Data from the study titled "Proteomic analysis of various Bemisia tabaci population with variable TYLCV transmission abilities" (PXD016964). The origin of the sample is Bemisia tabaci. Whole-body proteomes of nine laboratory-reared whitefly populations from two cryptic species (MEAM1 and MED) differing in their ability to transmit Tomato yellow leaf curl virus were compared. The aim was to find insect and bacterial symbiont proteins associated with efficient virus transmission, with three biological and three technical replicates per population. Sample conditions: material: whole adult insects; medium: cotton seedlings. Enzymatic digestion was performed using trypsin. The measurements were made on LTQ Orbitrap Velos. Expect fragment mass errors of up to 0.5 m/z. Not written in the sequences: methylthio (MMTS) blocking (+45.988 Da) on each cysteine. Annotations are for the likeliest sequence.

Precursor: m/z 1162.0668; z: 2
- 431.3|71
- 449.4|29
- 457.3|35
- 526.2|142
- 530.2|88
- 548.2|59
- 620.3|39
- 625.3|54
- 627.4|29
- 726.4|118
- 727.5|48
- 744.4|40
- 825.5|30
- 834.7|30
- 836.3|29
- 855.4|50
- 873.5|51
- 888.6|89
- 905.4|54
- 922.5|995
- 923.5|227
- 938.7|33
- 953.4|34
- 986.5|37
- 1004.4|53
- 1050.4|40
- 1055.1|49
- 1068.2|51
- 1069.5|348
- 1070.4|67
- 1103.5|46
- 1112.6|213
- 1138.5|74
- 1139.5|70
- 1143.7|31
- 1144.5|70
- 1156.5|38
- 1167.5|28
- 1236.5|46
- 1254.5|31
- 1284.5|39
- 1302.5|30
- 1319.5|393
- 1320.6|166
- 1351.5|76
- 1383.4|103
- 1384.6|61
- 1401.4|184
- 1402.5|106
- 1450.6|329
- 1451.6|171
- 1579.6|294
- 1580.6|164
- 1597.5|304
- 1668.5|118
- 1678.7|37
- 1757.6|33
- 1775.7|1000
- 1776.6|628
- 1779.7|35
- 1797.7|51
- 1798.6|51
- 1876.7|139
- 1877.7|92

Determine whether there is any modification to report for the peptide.
No modification to report.

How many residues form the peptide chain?
It has 20 residues.

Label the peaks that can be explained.
526.2 -> y4; 625.3 -> y5 +V; 825.5 -> y7 +VT; 922.5 -> y8 +P; 1069.5 -> y9 +F; 1156.5 -> y10 +S; 1319.5 -> y11 +Y; 1450.6 -> y12 +M; 1579.6 -> y13 +E; 1678.7 -> y14 +V; 1775.7 -> y15 +P; 888.6 -> y15^2; 1876.7 -> y16 +T; 938.7 -> y16^2; 1112.6 -> y19^2 +PSY; 548.2 -> b5; 744.4 -> b7 +PV; 873.5 -> b8 +E; 1004.4 -> b9 +M; 1167.5 -> b10 +Y; 1254.5 -> b11 +S; 1401.4 -> b12 +F; 1597.5 -> b14 +PV; 1797.7 -> b16 +TV; 905.4 -> y8-NH3; 1138.5 -> y10-H2O; 1302.5 -> y11-NH3; 1757.6 -> y15-H2O; 530.2 -> b5-H2O; 855.4 -> b8-H2O; 986.5 -> b9-H2O; 1236.5 -> b11-H2O; 1383.4 -> b12-H2O; 1779.7 -> b16-H2O; 726.4 -> y6 or b7-H2O; 923.5 -> y8 isotope; 1070.4 -> y9 isotope; 1320.6 -> y11 isotope; 1384.6 -> b12-H2O isotope; 1402.5 -> b12 isotope; 1451.6 -> y12 isotope; 1580.6 -> y13 isotope; 1776.6 -> y15 isotope; 1798.6 -> b16 isotope; 1877.7 -> y16 isotope

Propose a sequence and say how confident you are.
VPSYTPVEMYSFPVTVSTYR
Est. probability: 99%